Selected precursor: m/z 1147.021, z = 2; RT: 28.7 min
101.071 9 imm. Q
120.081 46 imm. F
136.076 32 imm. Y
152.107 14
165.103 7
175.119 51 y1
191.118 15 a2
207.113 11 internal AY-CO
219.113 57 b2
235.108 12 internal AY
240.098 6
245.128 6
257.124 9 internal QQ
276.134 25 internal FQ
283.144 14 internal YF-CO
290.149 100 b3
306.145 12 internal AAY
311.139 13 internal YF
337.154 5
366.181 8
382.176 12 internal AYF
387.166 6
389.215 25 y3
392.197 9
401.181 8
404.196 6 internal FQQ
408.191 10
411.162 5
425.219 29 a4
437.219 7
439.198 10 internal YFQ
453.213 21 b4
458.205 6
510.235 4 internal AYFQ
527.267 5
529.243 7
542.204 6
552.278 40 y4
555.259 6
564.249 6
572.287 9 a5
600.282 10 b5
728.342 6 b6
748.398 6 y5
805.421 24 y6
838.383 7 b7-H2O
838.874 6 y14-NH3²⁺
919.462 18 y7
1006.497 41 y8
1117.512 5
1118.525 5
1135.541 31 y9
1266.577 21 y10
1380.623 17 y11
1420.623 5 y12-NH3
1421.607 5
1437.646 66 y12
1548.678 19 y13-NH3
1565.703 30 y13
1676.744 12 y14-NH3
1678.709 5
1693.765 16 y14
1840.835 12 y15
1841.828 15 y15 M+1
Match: FAAYFQQGNMESNGK(cr)YVDR [high]
Formula: C102H145N27O32S
Calculated mass: 2292.0270 Da
Explained intensity: 86%
Cleavages seen: 16 of 18
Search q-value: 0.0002
Source protein: Glucose-6-phosphate isomerase (pgi, P0A6T2)
Taxon: Escherichia coli

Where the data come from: The sample was prepared from Escherichia coli. The study asks whether lysine crotonylation occurs in Escherichia coli and how the crotonyltransferase YjgM affects polymyxin resistance through crotonylation of PmrA. Crotonylated peptides were enriched from whole-cell protein digests and analysed by LC-MS/MS. Only one wild-type run is deposited here. Digest: trypsin. Mass spectrometer: Q Exactive. Fragmentation method: HCD.